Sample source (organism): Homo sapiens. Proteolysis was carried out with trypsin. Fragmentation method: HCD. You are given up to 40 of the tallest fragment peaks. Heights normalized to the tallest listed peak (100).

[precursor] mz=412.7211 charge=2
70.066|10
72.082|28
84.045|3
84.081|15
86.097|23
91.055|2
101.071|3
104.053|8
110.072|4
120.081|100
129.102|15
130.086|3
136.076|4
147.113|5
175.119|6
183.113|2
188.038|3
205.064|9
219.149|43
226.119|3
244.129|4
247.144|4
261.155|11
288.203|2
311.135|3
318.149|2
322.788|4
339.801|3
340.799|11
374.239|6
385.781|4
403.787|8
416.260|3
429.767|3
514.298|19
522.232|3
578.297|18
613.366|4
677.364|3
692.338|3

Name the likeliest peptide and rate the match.
FVGM(+15.99)LNK
Posterior probability: 0.99
Also possible: -

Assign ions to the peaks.
72.08 -> V immonium | 84.08 -> K-17 immonium | 86.10 -> L/I immonium | 104.05 -> M immonium | 120.08 -> F immonium | 129.10 -> y1-18 | 130.09 -> y1-17 | 147.11 -> y1 | 205.06 -> internal-GM(+15.99) | 219.15 -> a2 | 244.13 -> y2-17 | 247.14 -> b2 | 261.16 -> y2 | 318.15 -> internal-GM(+15.99)L | 374.24 -> y3 | 514.30 -> y5-64 | 578.30 -> y5 | 613.37 -> y6-64 | 677.36 -> y6

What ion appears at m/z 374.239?
Ion y3 is the peak at m/z 374.239: the last 3 residues (LNK), charge 1+.